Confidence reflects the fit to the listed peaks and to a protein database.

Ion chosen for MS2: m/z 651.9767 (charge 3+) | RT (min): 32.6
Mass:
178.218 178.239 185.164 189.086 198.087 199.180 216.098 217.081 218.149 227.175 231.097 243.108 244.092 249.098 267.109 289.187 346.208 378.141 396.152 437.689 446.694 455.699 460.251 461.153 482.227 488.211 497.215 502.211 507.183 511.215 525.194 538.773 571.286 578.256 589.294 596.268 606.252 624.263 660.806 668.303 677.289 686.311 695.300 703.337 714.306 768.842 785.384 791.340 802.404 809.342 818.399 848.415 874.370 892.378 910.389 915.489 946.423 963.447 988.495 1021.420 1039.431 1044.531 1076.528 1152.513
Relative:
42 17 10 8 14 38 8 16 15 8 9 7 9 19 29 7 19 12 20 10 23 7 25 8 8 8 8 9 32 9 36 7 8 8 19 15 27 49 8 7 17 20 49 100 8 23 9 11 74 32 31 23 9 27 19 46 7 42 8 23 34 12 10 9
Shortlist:
- EHEEVANTELVNENGAAK, probability 99%
Formula: C80H128N24O33
Theoretical neutral mass: 1952.9076 Da
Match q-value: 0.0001
Neutral mass: 1952.908 Da
Peaks accounted for:
198.09  internal NT-H2O
216.10  internal NT
218.15  y2
231.10  internal TE
243.11  internal NGA
244.09  internal NE
249.10  b2-H2O
267.11  b2
289.19  y3
346.21  y4
378.14  b3-H2O
396.15  b3
446.69  b8-H2O^2
455.70  b8^2
460.25  y5
507.18  b4-H2O
511.22  b9-H2O^2
525.19  b4
571.29  y6-H2O
589.29  y6
596.27  a5
606.25  b5-H2O
624.26  b5
677.29  b6-H2O
686.31  y7-NH3
695.30  b6
703.34  y7
785.38  y8-NH3
802.40  y8
809.34  b7
892.38  b8-H2O
910.39  b8
915.49  y9
1021.42  b9-H2O
1039.43  b9
1044.53  y10
1152.51  b10

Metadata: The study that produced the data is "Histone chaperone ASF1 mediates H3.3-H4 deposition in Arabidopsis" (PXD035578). Sample organism: Arabidopsis thaliana. The digesting enzyme was trypsin. How were the ions fragmented? By HCD.